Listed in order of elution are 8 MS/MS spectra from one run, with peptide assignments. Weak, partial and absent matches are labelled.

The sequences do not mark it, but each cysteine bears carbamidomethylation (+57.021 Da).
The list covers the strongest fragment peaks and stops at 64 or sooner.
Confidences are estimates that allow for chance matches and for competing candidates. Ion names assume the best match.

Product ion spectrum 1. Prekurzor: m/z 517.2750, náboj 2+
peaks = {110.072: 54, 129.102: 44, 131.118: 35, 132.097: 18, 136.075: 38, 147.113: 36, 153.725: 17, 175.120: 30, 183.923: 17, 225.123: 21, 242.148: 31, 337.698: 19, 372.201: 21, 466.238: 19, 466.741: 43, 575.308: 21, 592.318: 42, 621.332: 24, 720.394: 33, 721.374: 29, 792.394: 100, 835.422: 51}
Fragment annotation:
175.120: y1
592.318: y5
721.374: y6
792.394: y7
242.148: b2
225.123: b2-17
Match: LQAEAFQAR
Reliability: probable
Alternatives: nothing close
PTMs: none; Calculated mass: 1032.5352 Da; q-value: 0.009

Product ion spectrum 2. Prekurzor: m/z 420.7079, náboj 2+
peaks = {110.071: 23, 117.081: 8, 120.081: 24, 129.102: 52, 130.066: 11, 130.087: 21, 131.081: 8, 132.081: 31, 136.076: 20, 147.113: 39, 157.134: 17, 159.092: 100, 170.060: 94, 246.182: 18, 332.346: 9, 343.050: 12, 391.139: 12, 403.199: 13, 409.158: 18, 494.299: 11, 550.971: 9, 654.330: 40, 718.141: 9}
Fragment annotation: no ion series assigned
Match: unknown

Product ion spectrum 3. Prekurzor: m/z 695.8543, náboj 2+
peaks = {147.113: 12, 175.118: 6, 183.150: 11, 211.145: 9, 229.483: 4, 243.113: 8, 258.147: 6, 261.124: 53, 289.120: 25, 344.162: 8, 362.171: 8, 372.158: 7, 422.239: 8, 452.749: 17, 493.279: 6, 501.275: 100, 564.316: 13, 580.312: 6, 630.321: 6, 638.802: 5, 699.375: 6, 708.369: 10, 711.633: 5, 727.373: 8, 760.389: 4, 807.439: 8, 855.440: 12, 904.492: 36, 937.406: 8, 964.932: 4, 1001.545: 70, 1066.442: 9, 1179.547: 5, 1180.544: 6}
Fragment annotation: no ion series assigned
Match: unidentified

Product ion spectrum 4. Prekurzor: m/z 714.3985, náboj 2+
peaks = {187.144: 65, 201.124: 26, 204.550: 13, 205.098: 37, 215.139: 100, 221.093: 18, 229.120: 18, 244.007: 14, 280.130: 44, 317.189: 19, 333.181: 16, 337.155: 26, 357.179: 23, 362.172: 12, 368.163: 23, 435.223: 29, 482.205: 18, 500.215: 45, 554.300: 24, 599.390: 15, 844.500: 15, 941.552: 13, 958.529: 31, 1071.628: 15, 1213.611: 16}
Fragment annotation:
844.500: y7
958.529: y8
1071.628: y9
229.120: b2
357.179: b3
201.124: a2
Match: DLQINTQQINLK
Reliability: probable
Alternatives: nothing close
PTMs: none; Calculated mass: 1426.7780 Da; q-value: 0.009

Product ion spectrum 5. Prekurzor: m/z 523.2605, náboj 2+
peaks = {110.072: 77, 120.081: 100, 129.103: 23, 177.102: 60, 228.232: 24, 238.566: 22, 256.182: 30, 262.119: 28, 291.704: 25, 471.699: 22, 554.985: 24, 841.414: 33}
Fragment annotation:
841.414: y7
262.119: b3
177.102: a2
120.081: immonium F
Match: GFGFVSFER
Reliability: uncertain
Alternatives: nothing close

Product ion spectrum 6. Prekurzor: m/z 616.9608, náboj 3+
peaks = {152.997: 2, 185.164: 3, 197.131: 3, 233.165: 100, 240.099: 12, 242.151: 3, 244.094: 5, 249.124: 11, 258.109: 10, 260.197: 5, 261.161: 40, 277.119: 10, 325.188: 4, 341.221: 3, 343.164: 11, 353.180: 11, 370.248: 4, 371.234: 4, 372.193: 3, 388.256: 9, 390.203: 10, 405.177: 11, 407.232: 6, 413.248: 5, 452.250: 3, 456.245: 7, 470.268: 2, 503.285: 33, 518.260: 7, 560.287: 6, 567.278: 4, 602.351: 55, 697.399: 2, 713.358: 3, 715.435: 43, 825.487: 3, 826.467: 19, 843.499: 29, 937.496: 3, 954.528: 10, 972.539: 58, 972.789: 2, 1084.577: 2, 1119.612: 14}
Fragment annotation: no ion series assigned
Match: no reliable match
A peptide near this m/z would explain some peaks: LFEQIVDQIK, 2+, precursor 616.85. Ions: y2 260.197, b2 261.161, y3 388.256, b3 390.203, y4 503.285, b4 518.260, y5 602.351, y6 715.435, y7 843.499, y8 972.539, y9 1119.612

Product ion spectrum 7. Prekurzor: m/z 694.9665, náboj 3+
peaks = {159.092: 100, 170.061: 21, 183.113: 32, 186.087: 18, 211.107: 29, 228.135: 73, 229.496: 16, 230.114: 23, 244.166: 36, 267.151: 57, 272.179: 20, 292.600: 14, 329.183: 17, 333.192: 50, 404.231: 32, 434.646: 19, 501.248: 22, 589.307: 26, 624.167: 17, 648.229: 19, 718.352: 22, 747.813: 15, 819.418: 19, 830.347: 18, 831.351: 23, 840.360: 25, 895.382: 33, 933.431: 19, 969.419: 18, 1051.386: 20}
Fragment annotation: no ion series assigned
Match: unknown

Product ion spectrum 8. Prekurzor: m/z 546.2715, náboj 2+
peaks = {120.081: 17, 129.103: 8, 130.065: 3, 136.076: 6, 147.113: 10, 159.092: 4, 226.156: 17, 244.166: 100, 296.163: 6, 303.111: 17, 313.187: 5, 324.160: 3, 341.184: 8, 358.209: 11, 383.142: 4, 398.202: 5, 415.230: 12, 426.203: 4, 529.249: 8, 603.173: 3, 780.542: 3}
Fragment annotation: no ion series assigned
Match: unassigned

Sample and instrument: Sample details: organism: Plasmodium falciparum; strain: NF54; extract: streptavidin pull-down of biotinylated proteins; method: nanoLC-MS/MS Orbitrap Exploris 480 DDA positive mode. Digestion of the proteins employed trypsin. Acquired with HCD fragmentation.